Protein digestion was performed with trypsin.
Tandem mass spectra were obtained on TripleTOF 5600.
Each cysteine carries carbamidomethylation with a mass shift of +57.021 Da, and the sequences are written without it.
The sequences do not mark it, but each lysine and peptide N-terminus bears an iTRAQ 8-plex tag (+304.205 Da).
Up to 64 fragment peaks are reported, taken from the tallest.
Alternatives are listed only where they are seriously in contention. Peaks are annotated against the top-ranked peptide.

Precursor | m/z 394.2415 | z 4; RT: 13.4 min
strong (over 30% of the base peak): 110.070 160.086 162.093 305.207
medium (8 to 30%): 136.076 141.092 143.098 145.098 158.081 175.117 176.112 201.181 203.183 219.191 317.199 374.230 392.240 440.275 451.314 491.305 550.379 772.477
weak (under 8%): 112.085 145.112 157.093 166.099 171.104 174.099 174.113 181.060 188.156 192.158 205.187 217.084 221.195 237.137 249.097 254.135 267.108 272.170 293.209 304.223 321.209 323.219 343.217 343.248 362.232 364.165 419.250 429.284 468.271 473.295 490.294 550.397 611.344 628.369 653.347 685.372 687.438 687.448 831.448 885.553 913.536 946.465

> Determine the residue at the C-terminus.
It is lysine (K).

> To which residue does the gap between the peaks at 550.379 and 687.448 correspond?
Delta = 137.069; match: histidine (H) (residue mass 137.059).

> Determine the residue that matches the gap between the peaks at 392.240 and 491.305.
Difference 99.065, in line with valine (V) (residue mass 99.068).

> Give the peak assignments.
- 110.070: imm. H
- 305.207: cleaved tag
- 392.240: b(1)
- 451.314: y(1)
- 473.295: b(2)-H2O
- 491.305: b(2)
- 550.379: y(2)
- 687.448: y(3)
- 913.536: y(5)

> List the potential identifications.
SVVAPEHVK [almost certain, 99%]

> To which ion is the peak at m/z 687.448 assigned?
m/z 687.448 corresponds to y(3), i.e. the last 3 residues (HVK), charge 1+.

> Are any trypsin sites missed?
No, none.

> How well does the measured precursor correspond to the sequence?
The calculated m/z is 394.2435, so the error is -5.1 ppm.